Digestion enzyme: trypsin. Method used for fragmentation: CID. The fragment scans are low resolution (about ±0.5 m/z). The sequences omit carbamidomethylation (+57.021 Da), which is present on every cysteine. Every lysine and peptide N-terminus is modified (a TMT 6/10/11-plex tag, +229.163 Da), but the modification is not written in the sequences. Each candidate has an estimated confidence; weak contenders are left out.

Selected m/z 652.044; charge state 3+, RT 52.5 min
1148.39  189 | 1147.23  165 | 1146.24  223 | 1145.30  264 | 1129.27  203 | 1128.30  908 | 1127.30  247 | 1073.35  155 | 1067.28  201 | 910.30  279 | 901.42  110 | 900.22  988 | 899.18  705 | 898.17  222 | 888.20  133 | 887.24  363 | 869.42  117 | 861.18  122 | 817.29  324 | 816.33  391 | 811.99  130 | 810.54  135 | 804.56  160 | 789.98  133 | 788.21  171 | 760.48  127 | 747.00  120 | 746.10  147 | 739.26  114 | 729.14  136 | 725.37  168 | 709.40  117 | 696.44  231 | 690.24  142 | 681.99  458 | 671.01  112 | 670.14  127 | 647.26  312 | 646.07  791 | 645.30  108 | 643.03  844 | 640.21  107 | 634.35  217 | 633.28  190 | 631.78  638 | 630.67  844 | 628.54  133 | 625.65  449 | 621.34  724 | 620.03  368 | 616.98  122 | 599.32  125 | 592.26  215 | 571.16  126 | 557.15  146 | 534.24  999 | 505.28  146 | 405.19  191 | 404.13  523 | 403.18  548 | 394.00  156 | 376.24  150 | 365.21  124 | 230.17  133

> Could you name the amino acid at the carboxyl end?
Lysine, symbol K.

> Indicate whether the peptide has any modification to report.
No, none.

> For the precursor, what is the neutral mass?
1953.110 Da [(m/z − 1.00728) × 3].

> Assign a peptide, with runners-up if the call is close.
{"MVINTVPQLHSEK": "almost certain, 99%"}

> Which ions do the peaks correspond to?
- y1+, 376.24
- y2+, 505.28
- y3+, 592.26
- y4++, 365.21
- y7++, 534.24
- y9++, 634.35
- b8++, 557.15
- b10++, 681.99
- b11++, 725.37
- b12++, 789.98
- a5+, 760.48
- p-H2O+++, 646.07